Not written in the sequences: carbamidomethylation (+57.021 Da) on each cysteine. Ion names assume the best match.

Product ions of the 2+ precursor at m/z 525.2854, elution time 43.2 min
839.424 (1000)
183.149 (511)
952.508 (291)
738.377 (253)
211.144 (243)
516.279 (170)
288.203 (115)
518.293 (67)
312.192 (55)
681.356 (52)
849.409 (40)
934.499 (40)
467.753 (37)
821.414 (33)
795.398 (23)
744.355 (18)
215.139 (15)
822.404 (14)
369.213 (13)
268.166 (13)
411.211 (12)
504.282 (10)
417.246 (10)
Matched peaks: [(288.203, "y(2) +LR"), (417.246, "y(3) +E"), (504.282, "y(4) +S"), (744.355, "b(7)-H2O"), (516.279, "precursor-H2O++")]
Putative IDs:
1) FVDLASELR	probable
Modified residues: none
Molecular formula: C47H76N12O15
Mass error: +0.9 ppm
Intensity explained: 11%
From protein: DUF676 domain-containing protein (CTHT_0042740, G0SAL8)
Residues: 283-291
Organism: Chaetomium thermophilum
Neutral mass: 1048.556 Da

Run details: organism=Thermochaetoides thermophila. Experimental condition: material: purified mitochondrial complex I. Protease used: trypsin. Setup: Orbitrap Fusion Lumos, HCD.